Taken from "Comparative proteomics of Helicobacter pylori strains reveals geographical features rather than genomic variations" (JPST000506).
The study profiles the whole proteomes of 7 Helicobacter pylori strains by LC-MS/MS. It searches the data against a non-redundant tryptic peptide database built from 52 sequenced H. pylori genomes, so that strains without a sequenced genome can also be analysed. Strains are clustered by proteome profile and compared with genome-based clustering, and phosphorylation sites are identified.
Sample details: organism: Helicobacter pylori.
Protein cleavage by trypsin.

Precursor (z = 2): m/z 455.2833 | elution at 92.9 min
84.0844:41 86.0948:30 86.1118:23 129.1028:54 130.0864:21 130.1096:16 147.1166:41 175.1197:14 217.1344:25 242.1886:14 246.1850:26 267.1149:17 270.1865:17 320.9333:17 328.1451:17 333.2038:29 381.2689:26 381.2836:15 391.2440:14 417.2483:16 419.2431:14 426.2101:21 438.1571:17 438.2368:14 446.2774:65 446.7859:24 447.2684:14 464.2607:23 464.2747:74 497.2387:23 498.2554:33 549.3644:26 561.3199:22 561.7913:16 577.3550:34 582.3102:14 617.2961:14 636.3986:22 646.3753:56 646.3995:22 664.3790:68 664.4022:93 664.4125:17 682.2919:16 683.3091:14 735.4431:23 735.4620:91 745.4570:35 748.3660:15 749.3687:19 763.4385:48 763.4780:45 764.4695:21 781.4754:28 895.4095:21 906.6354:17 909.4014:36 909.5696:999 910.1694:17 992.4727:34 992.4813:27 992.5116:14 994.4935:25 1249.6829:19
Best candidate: RLH(cam)LSVK
Estimated confidence: 75%
Other candidates: (cam)-RLHLSVK (15%)
Protein: Nucleoside diphosphate kinase (ndk, P56075); Position in protein: 38-44; Organism: Helicobacter pylori
Assigned peaks under the best match: {"735.46": "a6", "464.27": "b3", "664.38": "b5", "446.28": "precursor-H2O++", "646.38": "b5-H2O", "129.10": "y1-H2O", "763.44": "b6", "147.12": "y1", "745.46": "b6-H2O", "577.36": "b4", "86.09": "imm L/I", "333.20": "y3", "246.19": "y2", "549.36": "a4", "446.79": "precursor-NH3++", "735.44": "y6-H2O", "130.09": "y1-NH3", "270.19": "b2", "242.19": "a2"}